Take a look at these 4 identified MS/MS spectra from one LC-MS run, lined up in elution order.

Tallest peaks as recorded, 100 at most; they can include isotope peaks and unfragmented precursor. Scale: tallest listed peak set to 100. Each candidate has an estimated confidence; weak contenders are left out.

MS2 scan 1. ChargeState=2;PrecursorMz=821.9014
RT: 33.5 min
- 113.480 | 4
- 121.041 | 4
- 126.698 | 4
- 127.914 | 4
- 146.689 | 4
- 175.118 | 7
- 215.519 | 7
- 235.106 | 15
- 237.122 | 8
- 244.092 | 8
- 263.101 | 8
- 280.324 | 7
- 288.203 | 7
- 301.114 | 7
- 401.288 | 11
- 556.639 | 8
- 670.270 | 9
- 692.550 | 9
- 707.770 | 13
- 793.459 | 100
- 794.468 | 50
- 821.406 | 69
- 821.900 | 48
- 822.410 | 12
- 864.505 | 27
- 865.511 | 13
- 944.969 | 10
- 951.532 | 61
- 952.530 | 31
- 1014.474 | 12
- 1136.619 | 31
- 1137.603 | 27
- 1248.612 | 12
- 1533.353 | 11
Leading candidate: DFNEGQSAPASHLIR selected as M+1 (prob. 90%)
Fragment assignments: 175.118 -> y_1, 235.106 -> a_2, 244.092 -> NE internal, 263.101 -> b_2, 288.203 -> y_2, 301.114 -> NEG internal, 401.288 -> y_3, 793.459 -> y_7, 794.468 -> y_7 isotope, 821.406 -> parent++, 864.505 -> y_8, 865.511 -> y_8 isotope, 951.532 -> y_9, 952.530 -> y_9 isotope, 1136.619 -> y_11, 1248.612 -> y_12-NH3

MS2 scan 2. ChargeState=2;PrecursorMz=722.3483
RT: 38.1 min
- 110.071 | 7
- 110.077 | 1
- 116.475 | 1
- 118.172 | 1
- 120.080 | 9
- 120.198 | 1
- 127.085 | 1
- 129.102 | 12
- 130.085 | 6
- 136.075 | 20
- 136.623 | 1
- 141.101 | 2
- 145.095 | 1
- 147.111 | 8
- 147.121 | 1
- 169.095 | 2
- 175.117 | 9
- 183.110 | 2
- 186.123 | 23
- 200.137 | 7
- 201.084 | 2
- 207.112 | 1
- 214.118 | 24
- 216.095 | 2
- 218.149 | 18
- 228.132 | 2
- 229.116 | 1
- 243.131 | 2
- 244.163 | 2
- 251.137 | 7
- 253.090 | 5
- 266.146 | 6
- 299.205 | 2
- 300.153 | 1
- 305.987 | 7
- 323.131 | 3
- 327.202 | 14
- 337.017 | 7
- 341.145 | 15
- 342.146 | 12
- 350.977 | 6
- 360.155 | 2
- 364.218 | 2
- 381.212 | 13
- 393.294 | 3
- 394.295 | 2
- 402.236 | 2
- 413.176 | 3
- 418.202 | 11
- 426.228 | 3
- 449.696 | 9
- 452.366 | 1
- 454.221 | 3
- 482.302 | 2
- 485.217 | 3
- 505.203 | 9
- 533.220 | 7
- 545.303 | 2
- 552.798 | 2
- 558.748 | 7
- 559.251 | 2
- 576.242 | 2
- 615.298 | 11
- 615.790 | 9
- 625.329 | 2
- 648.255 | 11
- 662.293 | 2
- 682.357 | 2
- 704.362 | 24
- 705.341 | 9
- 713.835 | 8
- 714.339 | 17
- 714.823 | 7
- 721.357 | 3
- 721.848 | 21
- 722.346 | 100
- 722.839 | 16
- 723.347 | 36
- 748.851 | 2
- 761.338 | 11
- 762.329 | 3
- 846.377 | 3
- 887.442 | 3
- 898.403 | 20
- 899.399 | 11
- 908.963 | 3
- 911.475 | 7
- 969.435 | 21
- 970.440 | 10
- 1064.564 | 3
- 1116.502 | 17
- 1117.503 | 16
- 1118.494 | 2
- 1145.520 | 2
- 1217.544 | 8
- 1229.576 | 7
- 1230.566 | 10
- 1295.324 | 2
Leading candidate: NVLFAHLDDNER selected as M+1 (prob. 90%)
Fragment assignments: 110.071 -> immonium H, 120.080 -> immonium F, 175.117 -> y_1, 186.123 -> a_2, 214.118 -> b_2, 299.205 -> a_3, 327.202 -> b_3, 418.202 -> y_3, 449.696 -> y_7++, 485.217 -> y_8++, 533.220 -> y_4, 545.303 -> b_5, 558.748 -> y_9++, 559.251 -> y_9++ isotope, 615.298 -> y_10++, 648.255 -> y_5, 682.357 -> b_6, 721.848 -> parent++, 722.346 -> parent++ isotope, 761.338 -> y_6, 898.403 -> y_7, 899.399 -> y_7 isotope, 969.435 -> y_8, 970.440 -> y_8 isotope, 1116.502 -> y_9, 1117.503 -> y_9 isotope, 1229.576 -> y_10

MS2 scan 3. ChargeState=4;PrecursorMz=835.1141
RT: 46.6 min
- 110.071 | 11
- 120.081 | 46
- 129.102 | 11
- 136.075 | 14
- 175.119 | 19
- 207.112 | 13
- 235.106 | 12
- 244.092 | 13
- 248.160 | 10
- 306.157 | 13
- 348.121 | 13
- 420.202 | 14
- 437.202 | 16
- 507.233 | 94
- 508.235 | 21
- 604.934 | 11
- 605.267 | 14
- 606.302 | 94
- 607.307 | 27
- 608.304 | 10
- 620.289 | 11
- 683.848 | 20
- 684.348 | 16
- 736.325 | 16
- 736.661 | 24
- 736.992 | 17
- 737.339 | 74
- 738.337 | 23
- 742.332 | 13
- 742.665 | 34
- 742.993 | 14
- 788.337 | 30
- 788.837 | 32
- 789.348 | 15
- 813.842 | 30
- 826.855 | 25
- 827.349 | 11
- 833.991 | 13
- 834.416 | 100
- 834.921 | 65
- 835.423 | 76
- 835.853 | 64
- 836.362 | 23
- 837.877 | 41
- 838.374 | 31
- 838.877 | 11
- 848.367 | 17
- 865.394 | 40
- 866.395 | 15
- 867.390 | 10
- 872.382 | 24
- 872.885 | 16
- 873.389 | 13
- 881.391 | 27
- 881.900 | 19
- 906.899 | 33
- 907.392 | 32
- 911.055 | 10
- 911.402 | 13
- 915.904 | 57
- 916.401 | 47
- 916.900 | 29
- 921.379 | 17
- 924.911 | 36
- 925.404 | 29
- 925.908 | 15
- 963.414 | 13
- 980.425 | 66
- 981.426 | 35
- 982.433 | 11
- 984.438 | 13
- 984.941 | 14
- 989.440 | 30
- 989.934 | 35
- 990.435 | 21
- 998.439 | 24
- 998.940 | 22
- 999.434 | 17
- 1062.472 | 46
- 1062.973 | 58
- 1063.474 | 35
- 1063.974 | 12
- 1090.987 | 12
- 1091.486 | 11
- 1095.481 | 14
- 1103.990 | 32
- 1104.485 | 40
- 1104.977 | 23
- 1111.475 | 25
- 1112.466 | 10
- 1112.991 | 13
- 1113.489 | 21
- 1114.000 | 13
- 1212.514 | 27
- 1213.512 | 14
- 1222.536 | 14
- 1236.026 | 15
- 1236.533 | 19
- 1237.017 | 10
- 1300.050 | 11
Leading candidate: [+42.0106]-RGHNDGEDSLTHTDVSSFQTMDQMVSNMR (prob. 90%)
Fragment assignments: 110.071 -> immonium H, 120.081 -> immonium F, 175.119 -> y_1, 306.157 -> y_2, 348.121 -> TMD internal, 420.202 -> y_3, 507.233 -> b_4, 508.235 -> b_4 isotope, 606.302 -> y_5, 607.307 -> y_5 isotope, 737.339 -> y_6, 738.337 -> y_6 isotope, 848.367 -> y_7-NH3, 865.394 -> y_7, 866.395 -> y_7 isotope, 872.382 -> y_15-NH3++, 872.885 -> y_15-NH3++ isotope, 873.389 -> y_15-NH3++ 2nd isotope, 980.425 -> y_8, 981.426 -> y_8 isotope, 982.433 -> y_8 2nd isotope, 1111.475 -> y_9, 1212.514 -> y_10, 1213.512 -> y_10 isotope

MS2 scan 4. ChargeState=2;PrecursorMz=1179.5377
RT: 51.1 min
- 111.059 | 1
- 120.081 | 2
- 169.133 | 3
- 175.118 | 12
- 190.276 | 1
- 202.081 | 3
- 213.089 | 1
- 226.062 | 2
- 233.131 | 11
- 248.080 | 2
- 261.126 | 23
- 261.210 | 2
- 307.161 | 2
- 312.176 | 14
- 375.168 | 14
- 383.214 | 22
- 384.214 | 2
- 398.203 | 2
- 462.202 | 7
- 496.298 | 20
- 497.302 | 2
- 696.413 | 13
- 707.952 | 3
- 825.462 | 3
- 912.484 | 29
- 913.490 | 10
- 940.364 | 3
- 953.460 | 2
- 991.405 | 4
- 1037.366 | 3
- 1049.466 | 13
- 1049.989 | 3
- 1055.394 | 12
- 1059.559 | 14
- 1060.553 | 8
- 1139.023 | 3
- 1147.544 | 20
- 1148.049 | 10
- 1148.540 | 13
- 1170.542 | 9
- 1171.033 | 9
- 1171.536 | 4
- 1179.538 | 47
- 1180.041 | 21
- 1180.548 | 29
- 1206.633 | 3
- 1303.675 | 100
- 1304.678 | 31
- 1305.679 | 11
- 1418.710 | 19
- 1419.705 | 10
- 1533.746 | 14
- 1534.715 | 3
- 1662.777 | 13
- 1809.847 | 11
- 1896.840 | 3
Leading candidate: M[+15.9949]LNSSFEDDPFFSESILAHR (prob. 99%)
Fragment assignments: 120.081 -> immonium F, 175.118 -> y_1, 202.081 -> NS internal, 233.131 -> a_2, 261.126 -> b_2, 312.176 -> y_2, 375.168 -> b_3, 383.214 -> y_3, 384.214 -> y_3 isotope, 398.203 -> b_4-CH4SO, 462.202 -> b_4, 496.298 -> y_4, 497.302 -> y_4 isotope, 696.413 -> y_6, 825.462 -> y_7, 912.484 -> y_8, 913.490 -> y_8 isotope, 940.364 -> b_8, 1037.366 -> b_9-H2O, 1049.466 -> y_18++, 1055.394 -> b_9, 1059.559 -> y_9, 1147.544 -> parent-CH4SO++, 1148.049 -> parent-CH4SO++ isotope, 1170.542 -> parent-H2O++, 1171.033 -> parent-H2O++ isotope, 1171.536 -> parent-H2O++ 2nd isotope, 1179.538 -> parent++, 1180.041 -> parent++ isotope, 1180.548 -> parent++ 2nd isotope, 1206.633 -> y_10, 1303.675 -> y_11, 1304.678 -> y_11 isotope, 1305.679 -> y_11 2nd isotope, 1418.710 -> y_12, 1419.705 -> y_12 isotope, 1533.746 -> y_13, 1662.777 -> y_14, 1809.847 -> y_15, 1896.840 -> y_16

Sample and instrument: Sample: Homo sapiens. Digestion enzyme: trypsin. Fragmented using HCD.